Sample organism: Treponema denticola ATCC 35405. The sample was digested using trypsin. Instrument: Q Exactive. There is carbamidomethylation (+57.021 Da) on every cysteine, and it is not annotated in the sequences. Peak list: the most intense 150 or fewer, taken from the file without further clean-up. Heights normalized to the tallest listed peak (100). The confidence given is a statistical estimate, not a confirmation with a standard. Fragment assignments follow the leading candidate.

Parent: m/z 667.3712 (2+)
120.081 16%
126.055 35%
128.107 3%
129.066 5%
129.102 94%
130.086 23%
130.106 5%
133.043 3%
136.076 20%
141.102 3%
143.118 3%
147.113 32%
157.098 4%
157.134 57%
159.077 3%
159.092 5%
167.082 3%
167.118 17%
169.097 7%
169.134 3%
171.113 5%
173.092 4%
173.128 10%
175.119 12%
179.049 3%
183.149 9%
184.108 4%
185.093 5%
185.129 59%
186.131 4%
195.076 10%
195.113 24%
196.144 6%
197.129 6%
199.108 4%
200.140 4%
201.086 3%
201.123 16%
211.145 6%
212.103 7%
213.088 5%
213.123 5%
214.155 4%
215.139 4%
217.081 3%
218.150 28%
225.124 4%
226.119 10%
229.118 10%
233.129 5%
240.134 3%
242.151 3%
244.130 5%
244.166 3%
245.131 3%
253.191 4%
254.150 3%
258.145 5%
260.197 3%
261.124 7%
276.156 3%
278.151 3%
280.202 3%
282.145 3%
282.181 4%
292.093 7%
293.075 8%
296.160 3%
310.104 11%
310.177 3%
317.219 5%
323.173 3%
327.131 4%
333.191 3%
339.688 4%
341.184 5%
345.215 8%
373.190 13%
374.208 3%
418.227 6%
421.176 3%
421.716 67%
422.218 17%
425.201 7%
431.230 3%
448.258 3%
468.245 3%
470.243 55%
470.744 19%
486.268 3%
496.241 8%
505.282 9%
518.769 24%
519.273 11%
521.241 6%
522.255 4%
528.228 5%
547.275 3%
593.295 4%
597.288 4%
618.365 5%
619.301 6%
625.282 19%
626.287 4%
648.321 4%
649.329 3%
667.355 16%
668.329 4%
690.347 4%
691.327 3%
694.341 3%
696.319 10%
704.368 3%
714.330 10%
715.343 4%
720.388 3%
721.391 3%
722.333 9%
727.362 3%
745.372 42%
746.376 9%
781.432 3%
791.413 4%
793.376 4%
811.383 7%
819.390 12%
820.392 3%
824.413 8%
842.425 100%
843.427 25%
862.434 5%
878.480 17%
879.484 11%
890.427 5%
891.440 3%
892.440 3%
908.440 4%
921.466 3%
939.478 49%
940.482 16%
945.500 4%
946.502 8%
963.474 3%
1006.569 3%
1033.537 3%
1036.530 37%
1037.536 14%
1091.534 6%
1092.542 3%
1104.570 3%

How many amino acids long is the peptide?
13 amino acid residues.

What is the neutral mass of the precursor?
M = (m/z − 1.00728) × 2 = 1332.728 Da.

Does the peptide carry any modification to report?
No.

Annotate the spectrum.
129.102 → y1-H2O
130.086 → y1-NH3
130.106 → y1-H2O isotope
147.113 → y1
157.134 → a2
167.118 → b2-H2O
171.113 → int PT-CO
173.092 → int EA-CO
183.149 → int IP-CO
185.129 → b2
186.131 → b2 isotope
195.113 → int PP
199.108 → int PT
200.140 → y2-H2O
201.086 → int EA
201.123 → y2-NH3
211.145 → int IP
218.150 → y2
278.151 → int PPT-H2O
280.202 → b3-H2O
296.160 → int PPT
373.190 → y7^2+
418.227 → y4
421.716 → y8^2+
422.218 → y8^2+ isotope
425.201 → int PPTE
470.243 → y9^2+
470.744 → y9^2+ isotope
496.241 → int PPTEA
518.769 → y10^2+
519.273 → y10^2+ isotope
522.255 → int PPPTE
528.228 → int PTEAE
547.275 → y5
593.295 → int PPPTEA
625.282 → int PPTEAE
626.287 → int PPTEAE isotope
648.321 → y6
649.329 → y6 isotope
727.362 → y7-H2O
745.372 → y7
746.376 → y7 isotope
824.413 → y8-H2O
842.425 → y8
843.427 → y8 isotope
921.466 → y9-H2O
939.478 → y9
940.482 → y9 isotope
1036.530 → y10
1037.536 → y10 isotope

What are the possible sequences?
AIIPPPPTEAEAK
Match probability: 0.99

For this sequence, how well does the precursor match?
Calc. m/z 667.3717, error -0.8 ppm.

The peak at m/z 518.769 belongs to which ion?
The signal at m/z 518.769 is annotated y10^2+: the last 10 residues (PPPPTEAEAK), charge 2+.

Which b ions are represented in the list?
b2.